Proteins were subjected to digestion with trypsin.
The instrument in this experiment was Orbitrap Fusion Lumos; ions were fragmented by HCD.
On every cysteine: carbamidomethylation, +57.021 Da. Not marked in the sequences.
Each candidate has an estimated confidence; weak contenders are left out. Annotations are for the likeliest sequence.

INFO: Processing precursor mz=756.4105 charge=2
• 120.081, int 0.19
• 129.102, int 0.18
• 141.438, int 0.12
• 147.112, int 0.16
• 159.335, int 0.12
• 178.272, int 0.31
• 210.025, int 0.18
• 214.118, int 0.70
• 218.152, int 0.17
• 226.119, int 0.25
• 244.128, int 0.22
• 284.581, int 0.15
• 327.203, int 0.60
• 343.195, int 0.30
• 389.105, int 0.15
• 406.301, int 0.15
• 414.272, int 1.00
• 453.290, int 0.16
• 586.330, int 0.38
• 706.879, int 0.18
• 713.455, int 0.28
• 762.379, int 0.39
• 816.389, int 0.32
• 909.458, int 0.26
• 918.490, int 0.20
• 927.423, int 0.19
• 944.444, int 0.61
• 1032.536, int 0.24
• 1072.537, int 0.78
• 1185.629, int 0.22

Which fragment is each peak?
586.330 = y6 | 816.389 = y8 +DD | 944.444 = y9 +Q | 1072.537 = y10 +K | 1185.629 = y11 +I | 706.879 = y13++ +NL | 214.118 = b2 +VN | 327.203 = b3 +L | 927.423 = y9-NH3 | 909.458 = b8-NH3

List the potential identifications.
VNLIKQDDGGSPIR
How sure: 0.99
Runners-up: n/a